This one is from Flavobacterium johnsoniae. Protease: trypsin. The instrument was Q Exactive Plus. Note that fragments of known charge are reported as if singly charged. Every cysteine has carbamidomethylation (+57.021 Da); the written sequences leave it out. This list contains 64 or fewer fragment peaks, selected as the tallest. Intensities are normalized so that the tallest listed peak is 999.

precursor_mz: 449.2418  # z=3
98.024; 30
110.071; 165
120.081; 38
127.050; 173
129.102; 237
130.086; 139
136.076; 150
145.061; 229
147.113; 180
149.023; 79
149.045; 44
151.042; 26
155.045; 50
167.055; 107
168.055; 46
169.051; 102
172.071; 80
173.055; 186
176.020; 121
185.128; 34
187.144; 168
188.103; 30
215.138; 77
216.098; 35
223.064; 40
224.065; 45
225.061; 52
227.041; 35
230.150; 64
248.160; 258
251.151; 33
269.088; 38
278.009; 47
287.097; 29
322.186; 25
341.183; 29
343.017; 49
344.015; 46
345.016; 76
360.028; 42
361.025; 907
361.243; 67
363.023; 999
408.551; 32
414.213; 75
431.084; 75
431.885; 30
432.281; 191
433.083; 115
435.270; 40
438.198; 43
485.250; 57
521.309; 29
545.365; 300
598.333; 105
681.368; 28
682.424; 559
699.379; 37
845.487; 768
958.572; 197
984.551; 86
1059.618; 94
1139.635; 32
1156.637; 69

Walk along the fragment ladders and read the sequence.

Since the precursor at m/z 449.2418 has charge 3+, its neutral mass is 1344.704 Da.

Here is the y series, read from the C-terminus and starting from water plus a proton (19.018):
y1 147.113: +128.095 = K
y2 248.160: +101.047 = T
y3 361.243: +113.083 = L/I
y4 432.281: +71.038 = A
y5 545.365: +113.084 = L/I
y6 682.424: +137.059 = H
y7 845.487: +163.063 = Y
y8 958.572: +113.085 = L/I
y9 1059.618: +101.046 = T
Remainder from the last y ion to MH+: 286.09 = an open gap

b ladder as read from the N-terminus, with a proton (1.007) as the base:
b2 173.055: +172.048 = a gap consistent with D + G
b3 287.097: +114.042 = N

Reading, N- to C-terminus: <gap 172.048>NTLYHLALTK (unresolved stretches are given as masses). Any L could be I.

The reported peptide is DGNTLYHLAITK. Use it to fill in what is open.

172.048: DG, 172.048 by calculation
Its calculated mass is 1344.704 Da, and the precursor gives 1344.704.

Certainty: high
Fragment assignments:
y1 +K: 147.113
y2 +T: 248.160
y3 +I: 361.243
y4 +A: 432.281
y5 +L: 545.365
y6 +H: 682.424
y7 +Y: 845.487
y8 +L: 958.572
y9 +T: 1059.618
b2 +DG: 173.055
b3 +N: 287.097
y1-H2O: 129.102
y1-NH3: 130.086
y2-H2O: 230.150
y9-H2O++: 521.309
y10-NH3: 1156.637
b2-H2O: 155.045
b3-H2O: 269.088
a2: 145.061
GN internal: 172.071
LA internal: 185.128
TL-CO internal: 187.144
NT-CO internal: 188.103
TL internal: 215.138
NT internal: 216.098
HL internal: 251.151
HLA internal: 322.186
LYH internal: 414.213
HLAI internal: 435.270
YHLA internal: 485.250
imm(H): 110.071
imm(Y): 136.076